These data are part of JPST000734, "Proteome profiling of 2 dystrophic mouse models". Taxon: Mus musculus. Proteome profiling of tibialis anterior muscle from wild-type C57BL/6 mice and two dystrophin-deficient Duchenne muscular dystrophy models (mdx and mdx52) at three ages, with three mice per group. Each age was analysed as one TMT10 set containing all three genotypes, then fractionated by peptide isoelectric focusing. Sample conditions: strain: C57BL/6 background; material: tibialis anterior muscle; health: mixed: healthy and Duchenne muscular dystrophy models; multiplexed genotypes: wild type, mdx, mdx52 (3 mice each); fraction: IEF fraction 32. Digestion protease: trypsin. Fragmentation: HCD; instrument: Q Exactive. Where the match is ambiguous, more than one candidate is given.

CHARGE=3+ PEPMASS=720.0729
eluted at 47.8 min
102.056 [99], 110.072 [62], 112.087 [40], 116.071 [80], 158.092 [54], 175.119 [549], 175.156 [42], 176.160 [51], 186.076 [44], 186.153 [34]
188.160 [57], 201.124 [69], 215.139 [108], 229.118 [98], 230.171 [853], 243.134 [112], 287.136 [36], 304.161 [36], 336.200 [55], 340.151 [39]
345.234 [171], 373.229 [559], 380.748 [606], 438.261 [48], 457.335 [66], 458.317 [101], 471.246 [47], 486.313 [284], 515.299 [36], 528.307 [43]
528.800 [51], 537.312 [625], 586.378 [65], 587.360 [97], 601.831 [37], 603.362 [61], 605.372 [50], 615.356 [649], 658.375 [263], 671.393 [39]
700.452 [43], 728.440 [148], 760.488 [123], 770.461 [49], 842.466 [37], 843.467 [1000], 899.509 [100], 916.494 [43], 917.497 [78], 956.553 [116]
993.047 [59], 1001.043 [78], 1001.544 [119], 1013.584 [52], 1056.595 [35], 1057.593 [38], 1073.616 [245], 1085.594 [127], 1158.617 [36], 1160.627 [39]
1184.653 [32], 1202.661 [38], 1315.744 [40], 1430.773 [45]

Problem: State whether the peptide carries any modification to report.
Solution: Yes, namely a TMT 6/10/11-plex tag on the N-terminus, methylation on E1 and a TMT 6/10/11-plex tag on K11.

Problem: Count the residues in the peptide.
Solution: 14 residues long.

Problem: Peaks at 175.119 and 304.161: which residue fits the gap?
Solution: gap=129.042; residue=glutamate (E); residue mass=129.043

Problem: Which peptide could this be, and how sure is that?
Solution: [+229.1629]-E[+14.0157]IEIDIEPTDK[+229.1629]VER
Conf.: 0.90
Alternative assignments: -

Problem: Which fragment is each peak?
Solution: imm(E) 102.06 | imm(R-NH3) 112.09 | y1-NH3 158.09 | y1 175.12 | int(ID-CO) 201.12 | int(IE-CO) 215.14 | int(ID) 229.12 | whole tag 230.17 | int(IE) 243.13 | y2-NH3 287.14 | y2 304.16 | a1 345.23 | b1 373.23 | y4++ 380.75 | y5++ 438.26 | int(K[+229.1629]V) 457.34 | a2 458.32 | int(IEID) 471.25 | b2 486.31 | y7-H2O++ 528.31 | y7-NH3++ 528.80 | y7++ 537.31 | int(K[+229.1629]VE) 586.38 | a3 587.36 | y8++ 601.83 | b3 615.36 | y9++ 658.38 | int(PTDK[+229.1629]) 671.39 | b4 728.44 | y4 760.49 | int(PTDK[+229.1629]V) 770.46 | b5 843.47 | int(PTDK[+229.1629]VE) 899.51 | b6 956.55 | y7-NH3 1056.60 | a7 1057.59 | y7 1073.62 | b7 1085.59 | y8-H2O 1184.65 | y8 1202.66 | y9 1315.74 | y10 1430.77

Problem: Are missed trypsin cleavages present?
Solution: The peptide has 1, after K11.

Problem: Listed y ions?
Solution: y1, y2, y4, y5, y7, y8, y9 and y10.